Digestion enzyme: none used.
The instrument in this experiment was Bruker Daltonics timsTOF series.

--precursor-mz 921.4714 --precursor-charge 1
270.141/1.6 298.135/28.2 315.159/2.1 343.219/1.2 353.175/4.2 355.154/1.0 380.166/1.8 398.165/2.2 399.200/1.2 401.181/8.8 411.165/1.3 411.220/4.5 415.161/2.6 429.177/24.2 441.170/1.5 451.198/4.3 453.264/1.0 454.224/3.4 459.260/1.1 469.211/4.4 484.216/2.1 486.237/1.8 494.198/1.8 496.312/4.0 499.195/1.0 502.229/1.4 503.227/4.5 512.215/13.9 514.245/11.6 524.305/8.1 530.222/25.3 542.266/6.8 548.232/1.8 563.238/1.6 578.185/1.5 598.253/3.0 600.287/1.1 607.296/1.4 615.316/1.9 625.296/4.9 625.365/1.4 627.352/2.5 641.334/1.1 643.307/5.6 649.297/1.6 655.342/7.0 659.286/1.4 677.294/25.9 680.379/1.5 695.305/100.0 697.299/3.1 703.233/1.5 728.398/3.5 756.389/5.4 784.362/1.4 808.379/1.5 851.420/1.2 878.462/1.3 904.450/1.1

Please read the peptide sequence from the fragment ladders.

The 1+ precursor at m/z 921.4714 corresponds to a neutral mass of 920.464 Da.

Reading from the C-terminal end, the y series starts at water plus a proton (19.018):
y? 398.165: +379.147 = an open gap
y? 469.211: +71.046 = A
y? 598.253: +129.042 = E
y? 695.305: +97.052 = P
y? 808.379: +113.074 = L/I
Last y ion to MH+: 113.09 = L/I

b ladder from the N-terminus, baseline proton = 1.007:
b? 453.264: +452.257 = an open gap
b? 524.305: +71.041 = A
b? 655.342: +131.037 = M
b? 756.389: +101.047 = T
Last b ion to MH+ minus water: 147.07 = F

The matched sequence, LIPEAMTF, has a theoretical mass of 920.468 Da. The mass differences alone cannot distinguish L from I.

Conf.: very strong, 99%
Annotated peaks:
298.135 int PEA
380.166 y3-H2O
398.165 y3
411.220 int IPEA
429.177 int PEAM
451.198 y4-H2O
453.264 b4
469.211 y4
496.312 a5
524.305 b5
530.222 int PEAMT
598.253 y5
627.352 a6
655.342 b6
677.294 y6-H2O
695.305 y6
728.398 a7
756.389 b7
808.379 y7
904.450 precursor-NH3